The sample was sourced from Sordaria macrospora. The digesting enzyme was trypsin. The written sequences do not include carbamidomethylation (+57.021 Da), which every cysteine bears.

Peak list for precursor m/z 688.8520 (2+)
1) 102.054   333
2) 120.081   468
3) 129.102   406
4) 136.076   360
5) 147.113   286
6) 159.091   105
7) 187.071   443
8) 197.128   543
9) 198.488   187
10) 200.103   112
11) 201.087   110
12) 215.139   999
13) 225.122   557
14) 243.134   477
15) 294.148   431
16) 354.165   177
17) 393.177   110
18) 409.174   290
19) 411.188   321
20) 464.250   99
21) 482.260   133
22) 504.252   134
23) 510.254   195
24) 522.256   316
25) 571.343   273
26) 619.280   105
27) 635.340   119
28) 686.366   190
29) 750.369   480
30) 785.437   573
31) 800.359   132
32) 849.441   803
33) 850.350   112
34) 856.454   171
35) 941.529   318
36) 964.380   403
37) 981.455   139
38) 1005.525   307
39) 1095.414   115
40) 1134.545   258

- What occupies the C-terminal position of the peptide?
  Residue: lysine (K).

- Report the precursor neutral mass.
  1375.689 Da, where the mass equals 2 times (m/z − 1.00728).

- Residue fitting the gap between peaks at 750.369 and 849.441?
  Between the peaks lies a gap of 99.072, matching valine (V), for which the residue mass is 99.068.

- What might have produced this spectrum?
  #1 ELEGVVDLIDM[+15.9949]K, 0.99

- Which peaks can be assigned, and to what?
  102.054 a1; 129.102 y1-H2O; 147.113 y1; 187.071 int EG; 215.139 a2; 225.122 b2-H2O; 243.134 b2; 294.148 y2; 354.165 b3-H2O; 409.174 y3; 411.188 b4-H2O; 504.252 y4-H2O; 510.254 b5-H2O; 522.256 y4; 571.343 y5-CH4SO; 635.340 y5; 686.366 y6-CH4SO; 750.369 y6; 785.437 y7-CH4SO; 849.441 y7; 941.529 y9-CH4SO; 1005.525 y9

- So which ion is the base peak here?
  Peak at m/z 215.139, assigned a2: the first 2 residues (EL), charge 1+, minus CO.

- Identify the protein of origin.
  Elongation factor G, mitochondrial (MEF1, A0A8S9A0X7), residues 271 to 282.